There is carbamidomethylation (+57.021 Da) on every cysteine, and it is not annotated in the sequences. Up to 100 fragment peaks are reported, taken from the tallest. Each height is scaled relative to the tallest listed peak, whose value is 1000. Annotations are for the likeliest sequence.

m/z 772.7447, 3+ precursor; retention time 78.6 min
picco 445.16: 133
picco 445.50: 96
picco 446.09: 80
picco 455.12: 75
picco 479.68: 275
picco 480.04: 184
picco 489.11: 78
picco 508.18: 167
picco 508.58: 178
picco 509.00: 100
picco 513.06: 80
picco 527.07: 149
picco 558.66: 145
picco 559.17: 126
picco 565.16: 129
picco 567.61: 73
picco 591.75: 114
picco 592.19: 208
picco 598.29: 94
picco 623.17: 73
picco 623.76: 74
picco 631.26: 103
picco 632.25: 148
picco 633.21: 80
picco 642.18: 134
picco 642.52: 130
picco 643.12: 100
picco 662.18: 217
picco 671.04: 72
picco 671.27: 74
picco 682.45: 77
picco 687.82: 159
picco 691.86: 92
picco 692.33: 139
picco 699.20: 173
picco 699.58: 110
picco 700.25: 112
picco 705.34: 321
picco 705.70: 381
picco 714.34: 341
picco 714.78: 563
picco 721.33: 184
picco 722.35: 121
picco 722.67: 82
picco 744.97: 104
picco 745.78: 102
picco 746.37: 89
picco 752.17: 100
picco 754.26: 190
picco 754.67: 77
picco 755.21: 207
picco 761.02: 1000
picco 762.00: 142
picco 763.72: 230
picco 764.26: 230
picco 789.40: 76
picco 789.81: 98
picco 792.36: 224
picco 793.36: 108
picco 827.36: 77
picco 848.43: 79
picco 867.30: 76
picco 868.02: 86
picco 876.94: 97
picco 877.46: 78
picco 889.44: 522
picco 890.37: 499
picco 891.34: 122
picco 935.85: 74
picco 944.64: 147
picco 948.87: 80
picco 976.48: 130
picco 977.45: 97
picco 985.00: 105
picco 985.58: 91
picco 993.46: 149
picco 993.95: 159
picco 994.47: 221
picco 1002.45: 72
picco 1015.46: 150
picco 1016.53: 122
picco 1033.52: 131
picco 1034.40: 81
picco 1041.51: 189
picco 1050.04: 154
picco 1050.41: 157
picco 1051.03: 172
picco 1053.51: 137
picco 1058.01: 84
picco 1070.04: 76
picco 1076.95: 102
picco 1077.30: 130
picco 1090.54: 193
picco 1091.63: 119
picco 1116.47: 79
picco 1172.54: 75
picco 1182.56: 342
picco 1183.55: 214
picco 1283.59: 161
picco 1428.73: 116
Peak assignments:
508.18  b5-NH3+ or y11-H2O++
565.16  y5+
567.61  y12++
591.75  b10++
632.25  y13++
642.18  b11++
671.27  b12++
714.78  b13++
721.33  y7+
789.40  b15-H2O++
792.36  y8+
793.36  y8+ isotope
827.36  b16++
867.30  b17-H2O++
889.44  y9+
948.87  b18-H2O++
976.48  y10+
977.45  y10+ isotope
993.46  b19++ or y19-H2O++
1002.45  y19++
1033.52  y11+
1034.40  y11+ isotope
1050.04  b20++
1053.51  b9+
1116.47  y12-H2O+
1182.56  b10+
1183.55  b10+ isotope
1283.59  b11+
Best match: ALQVIDHLYETGSPAGVYAIAK
Match probability: 99%
Monoisotopic mass: 2315.2161 Da; Error: -1.7 ppm; Bonds covered: 11 of 21; Observed mass: 2315.212 Da

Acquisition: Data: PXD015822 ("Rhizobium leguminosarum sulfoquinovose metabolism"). The sample comes from Rhizobium cf. leguminosarum. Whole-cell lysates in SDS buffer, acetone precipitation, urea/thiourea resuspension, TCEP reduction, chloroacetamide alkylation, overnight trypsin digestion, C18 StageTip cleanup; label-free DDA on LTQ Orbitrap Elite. The sample: material: whole cell lysate; treatment: sulfoquinovose. The protein sample was treated with trypsin for digestion. Which instrument and fragmentation? LTQ Orbitrap Elite and CID. Fragment masses are of low resolution, good to about 0.5 m/z.